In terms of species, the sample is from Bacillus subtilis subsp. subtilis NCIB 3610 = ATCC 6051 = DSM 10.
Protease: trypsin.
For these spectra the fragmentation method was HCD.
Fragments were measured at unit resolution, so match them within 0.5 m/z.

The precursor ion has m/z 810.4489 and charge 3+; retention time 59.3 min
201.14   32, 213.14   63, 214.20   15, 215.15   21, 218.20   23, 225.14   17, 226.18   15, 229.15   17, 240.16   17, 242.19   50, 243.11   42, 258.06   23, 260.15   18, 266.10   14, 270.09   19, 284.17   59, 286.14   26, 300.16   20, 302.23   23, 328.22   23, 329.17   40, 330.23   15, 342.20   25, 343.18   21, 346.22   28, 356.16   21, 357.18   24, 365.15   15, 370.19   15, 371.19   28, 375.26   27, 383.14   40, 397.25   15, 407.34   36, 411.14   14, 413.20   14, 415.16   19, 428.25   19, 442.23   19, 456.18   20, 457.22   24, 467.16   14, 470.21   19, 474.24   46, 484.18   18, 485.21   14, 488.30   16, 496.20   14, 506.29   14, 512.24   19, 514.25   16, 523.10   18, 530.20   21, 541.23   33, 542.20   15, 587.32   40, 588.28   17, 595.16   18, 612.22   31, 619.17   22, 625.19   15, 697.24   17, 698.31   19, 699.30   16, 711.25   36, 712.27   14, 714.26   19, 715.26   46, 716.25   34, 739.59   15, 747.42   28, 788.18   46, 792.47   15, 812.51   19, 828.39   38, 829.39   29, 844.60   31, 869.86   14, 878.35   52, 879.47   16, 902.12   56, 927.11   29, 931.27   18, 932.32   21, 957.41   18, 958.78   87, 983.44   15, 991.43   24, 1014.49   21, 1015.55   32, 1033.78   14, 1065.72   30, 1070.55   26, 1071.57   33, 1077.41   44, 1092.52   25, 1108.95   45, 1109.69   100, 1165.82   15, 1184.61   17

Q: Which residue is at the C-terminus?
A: The residue is lysine (K).

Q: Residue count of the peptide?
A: Number of residues: 21.

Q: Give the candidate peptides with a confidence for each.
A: VLSTLLDIFGVEKHEELVM[Oxidation]LK
How sure: very strong, 99%
Other contenders: none found

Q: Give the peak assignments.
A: 213.14 = b2, 242.19 = y2-H2O, 260.15 = y2, 300.16 = b3, 407.34 = y3, 488.30 = y4-H2O, 506.29 = y4, 514.25 = b5, 788.18 = y13 2+, 844.60 = y14 2+, 902.12 = y15 2+, 958.78 = y16 2+, 1014.49 = y8, 1015.55 = y17 2+, 1065.72 = y18 2+, 1108.95 = y19 2+, 1165.82 = y20 2+

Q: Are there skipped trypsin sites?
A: The enzyme failed to cut after K13, giving a count of 1.